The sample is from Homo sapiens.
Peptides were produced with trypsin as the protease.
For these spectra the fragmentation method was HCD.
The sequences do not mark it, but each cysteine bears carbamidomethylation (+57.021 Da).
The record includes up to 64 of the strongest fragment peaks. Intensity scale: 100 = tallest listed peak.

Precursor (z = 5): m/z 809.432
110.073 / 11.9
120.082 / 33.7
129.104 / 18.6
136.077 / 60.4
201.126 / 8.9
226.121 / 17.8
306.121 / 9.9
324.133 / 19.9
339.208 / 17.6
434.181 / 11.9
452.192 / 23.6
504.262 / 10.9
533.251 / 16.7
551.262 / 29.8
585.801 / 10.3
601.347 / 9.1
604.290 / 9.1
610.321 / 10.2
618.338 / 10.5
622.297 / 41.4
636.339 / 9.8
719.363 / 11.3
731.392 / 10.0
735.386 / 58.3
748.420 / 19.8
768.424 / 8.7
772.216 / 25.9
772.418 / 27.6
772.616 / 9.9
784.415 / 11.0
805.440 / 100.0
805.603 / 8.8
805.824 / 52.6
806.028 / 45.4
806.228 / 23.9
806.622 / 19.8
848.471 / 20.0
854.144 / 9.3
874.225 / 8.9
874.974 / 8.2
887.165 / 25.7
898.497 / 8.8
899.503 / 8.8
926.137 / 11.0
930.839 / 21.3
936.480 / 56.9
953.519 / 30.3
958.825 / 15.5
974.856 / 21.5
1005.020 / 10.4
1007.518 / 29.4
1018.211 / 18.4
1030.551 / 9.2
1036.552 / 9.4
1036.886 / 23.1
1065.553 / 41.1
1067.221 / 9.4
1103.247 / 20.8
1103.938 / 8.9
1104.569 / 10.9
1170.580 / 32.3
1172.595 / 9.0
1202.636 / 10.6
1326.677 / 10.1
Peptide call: DPSSPLYSVKTFEELRLKEELLKGIYAMGFNRPSK
ID confidence: 60%
Not ruled out: something else (40%)
Measured neutral mass: 4042.124 Da
Fragment annotation:
110.073 / 11.9 ?
120.082 / 33.7 immonium F
129.104 / 18.6 y1-H2O
136.077 / 60.4 immonium Y
201.126 / 8.9 ?
226.121 / 17.8 ?
306.121 / 9.9 ?
324.133 / 19.9 ?
339.208 / 17.6 ?
434.181 / 11.9 ?
452.192 / 23.6 ?
504.262 / 10.9 y9++
533.251 / 16.7 ?
551.262 / 29.8 ?
585.801 / 10.3 y10++
601.347 / 9.1 y5
604.290 / 9.1 ?
610.321 / 10.2 ?
618.338 / 10.5 ?
622.297 / 41.4 ?
636.339 / 9.8 ?
719.363 / 11.3 ?
731.392 / 10.0 y6-NH3
735.386 / 58.3 ?
748.420 / 19.8 y6
768.424 / 8.7 ?
772.216 / 25.9 ?
772.418 / 27.6 ?
772.616 / 9.9 ?
784.415 / 11.0 ?
805.440 / 100.0 y7
805.603 / 8.8 ?
805.824 / 52.6 ?
806.028 / 45.4 p-NH3^5
806.228 / 23.9 p-NH3^5 iso1
806.622 / 19.8 ?
848.471 / 20.0 ?
854.144 / 9.3 ?
874.225 / 8.9 ?
874.974 / 8.2 ?
887.165 / 25.7 ?
898.497 / 8.8 ?
899.503 / 8.8 ?
926.137 / 11.0 ?
930.839 / 21.3 ?
936.480 / 56.9 y8
953.519 / 30.3 ?
958.825 / 15.5 ?
974.856 / 21.5 ?
1005.020 / 10.4 ?
1007.518 / 29.4 y9
1018.211 / 18.4 ?
1030.551 / 9.2 ?
1036.552 / 9.4 ?
1036.886 / 23.1 ?
1065.553 / 41.1 ?
1067.221 / 9.4 ?
1103.247 / 20.8 ?
1103.938 / 8.9 ?
1104.569 / 10.9 ?
1170.580 / 32.3 y10
1172.595 / 9.0 ?
1202.636 / 10.6 ?
1326.677 / 10.1 ?